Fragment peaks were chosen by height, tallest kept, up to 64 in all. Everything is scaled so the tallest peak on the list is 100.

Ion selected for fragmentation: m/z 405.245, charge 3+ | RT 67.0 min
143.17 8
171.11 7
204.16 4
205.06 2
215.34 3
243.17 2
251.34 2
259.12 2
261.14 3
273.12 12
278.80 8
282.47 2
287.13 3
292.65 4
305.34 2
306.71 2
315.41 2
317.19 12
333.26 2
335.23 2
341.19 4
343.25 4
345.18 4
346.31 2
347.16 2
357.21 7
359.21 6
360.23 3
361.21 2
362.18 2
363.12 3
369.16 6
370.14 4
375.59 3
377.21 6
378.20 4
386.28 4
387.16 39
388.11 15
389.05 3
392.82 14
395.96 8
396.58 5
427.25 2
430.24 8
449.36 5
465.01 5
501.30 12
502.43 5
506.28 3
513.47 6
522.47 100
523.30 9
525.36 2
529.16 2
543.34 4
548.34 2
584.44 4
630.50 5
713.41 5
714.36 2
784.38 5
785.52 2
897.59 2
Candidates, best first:
- GIDKAVEAIIGK: 99%
Modified residues: none; Formula: C54H96N14O17; Calculated monoisotopic mass: 1212.7078 Da; Bond coverage: 6 of 11; Precursor neutral mass: 1212.713 Da; Stretches of unproven order: G1-I2, D3-V6, G11-K12
Annotated peaks: 143.17 (a2), 171.11 (b2), 204.16 (y2), 292.65 (b6²⁺), 317.19 (y3), 392.82 (b8²⁺), 430.24 (y4), 449.36 (b9²⁺), 501.30 (y5), 502.43 (y5 M+1), 522.47 (y10²⁺), 584.44 (b6), 630.50 (y6), 713.41 (b7), 714.36 (b7 M+1), 784.38 (b8), 785.52 (b8 M+1), 897.59 (b9)

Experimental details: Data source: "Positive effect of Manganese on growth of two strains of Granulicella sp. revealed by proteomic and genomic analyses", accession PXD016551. The sample derives from Granulicella sp. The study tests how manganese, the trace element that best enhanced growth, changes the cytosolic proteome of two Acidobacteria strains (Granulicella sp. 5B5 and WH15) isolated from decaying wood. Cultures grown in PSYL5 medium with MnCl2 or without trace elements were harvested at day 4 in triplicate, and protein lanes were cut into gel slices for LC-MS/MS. Conditions of this sample: strain: WH15; genome: CP042596; material: cells (cytosolic protein extract); time: day 4 of growth; medium: PSYL5 medium. Protein cleavage by trypsin. MS/MS on LTQ Orbitrap Velos, fragmentation by CID. Expect fragment mass errors of up to 0.5 m/z.